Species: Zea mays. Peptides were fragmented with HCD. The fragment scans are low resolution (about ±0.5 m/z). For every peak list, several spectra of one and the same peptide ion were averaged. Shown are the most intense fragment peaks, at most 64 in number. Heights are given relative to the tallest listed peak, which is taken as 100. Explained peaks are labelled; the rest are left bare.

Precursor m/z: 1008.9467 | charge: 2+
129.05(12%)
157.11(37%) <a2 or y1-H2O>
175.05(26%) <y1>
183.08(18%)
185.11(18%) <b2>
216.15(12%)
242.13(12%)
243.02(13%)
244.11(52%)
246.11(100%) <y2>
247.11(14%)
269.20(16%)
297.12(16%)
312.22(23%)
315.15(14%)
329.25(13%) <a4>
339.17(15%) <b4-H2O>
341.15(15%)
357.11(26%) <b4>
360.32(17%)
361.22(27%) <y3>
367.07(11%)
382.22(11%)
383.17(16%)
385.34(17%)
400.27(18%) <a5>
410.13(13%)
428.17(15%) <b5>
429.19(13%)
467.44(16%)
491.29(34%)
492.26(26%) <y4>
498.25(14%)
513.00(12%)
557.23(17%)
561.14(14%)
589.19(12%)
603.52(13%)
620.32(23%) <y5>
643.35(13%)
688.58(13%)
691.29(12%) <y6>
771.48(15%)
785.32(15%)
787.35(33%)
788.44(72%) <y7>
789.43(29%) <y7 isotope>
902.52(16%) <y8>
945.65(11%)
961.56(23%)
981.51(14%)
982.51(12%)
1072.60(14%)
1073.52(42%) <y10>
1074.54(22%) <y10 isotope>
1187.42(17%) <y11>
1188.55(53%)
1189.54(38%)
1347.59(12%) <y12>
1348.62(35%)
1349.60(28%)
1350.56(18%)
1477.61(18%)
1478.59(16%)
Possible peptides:
1. AIN(deam)GALEC(cam)NGNNPAQMN(deam)AR | good
2. AIN(deam)GALEC(cam)NGNNPAQ(deam)MNAR | speculative
3. AINGALEC(cam)N(deam)GNNPAQMN(deam)AR | speculative
The peaks do not settle the modification site.
Elemental formula: C79H129N27O31S2 | Matched intensity: 41% | Protein's organism: Zea mays | Order taken from the database: A1-I2, N3-G4, L6-E7, G10-N11